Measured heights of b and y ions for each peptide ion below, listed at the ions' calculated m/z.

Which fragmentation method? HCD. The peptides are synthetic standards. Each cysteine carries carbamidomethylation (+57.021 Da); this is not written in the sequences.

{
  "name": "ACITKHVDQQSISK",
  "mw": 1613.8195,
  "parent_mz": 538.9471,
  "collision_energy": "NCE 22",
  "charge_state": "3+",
  "mz": [692.38,635.84,232.08,463.23,805.41,405.72,690.38,527.26,521.27,772.40,585.32,234.14,356.18,734.86,345.16,147.11,452.74,711.36],
  "intensity": [100,38,36,15,12,10,10,8,7,6,6,6,6,6,6,5,4,4],
  "annotation": ["y12²⁺","y11²⁺","b2","b8²⁺","y7","b7²⁺","y6","b9²⁺","y9²⁺","y13²⁺","y10²⁺","y2","b6²⁺","b13²⁺","b3","y1","y8²⁺","b6"]
}

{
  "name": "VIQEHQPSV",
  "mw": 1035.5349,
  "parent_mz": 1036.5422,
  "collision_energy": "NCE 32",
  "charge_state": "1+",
  "mz": [735.38,607.32,470.26,567.29,341.22,205.12,696.33,302.17,430.23,213.16,919.46],
  "intensity": [100,52,13,10,10,6,4,3,3,3,3],
  "annotation": ["b6","b5","b4","y5","b3","y2","y6","y3","y4","b2","b8"]
}

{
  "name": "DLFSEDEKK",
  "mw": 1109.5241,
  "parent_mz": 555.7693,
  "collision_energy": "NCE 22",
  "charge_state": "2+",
  "mz": [441.71,882.42,229.12,735.35,147.11,498.26,648.32,376.19,275.21],
  "intensity": [100,96,92,82,56,51,44,33,24],
  "annotation": ["y7²⁺","y7","b2","y6","y1","y8²⁺","y5","b3","y2"]
}

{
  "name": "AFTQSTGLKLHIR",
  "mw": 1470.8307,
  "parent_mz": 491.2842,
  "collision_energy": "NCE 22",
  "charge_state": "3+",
  "mz": [627.37,576.85,219.11,512.82,700.90,320.16,469.30,425.26,175.12,538.35,418.78,448.22,1024.63,288.20,666.44,333.72,269.68,213.13],
  "intensity": [100,15,14,11,6,3,2,1,1,1,1,1,1,1,1,1,1,1],
  "annotation": ["y11²⁺","y10²⁺","b2","y9²⁺","y12²⁺","b3","y8²⁺","y3","y1","y4","y7²⁺","b4","y9","y2","y5","y5²⁺","y4²⁺","y3²⁺"]
}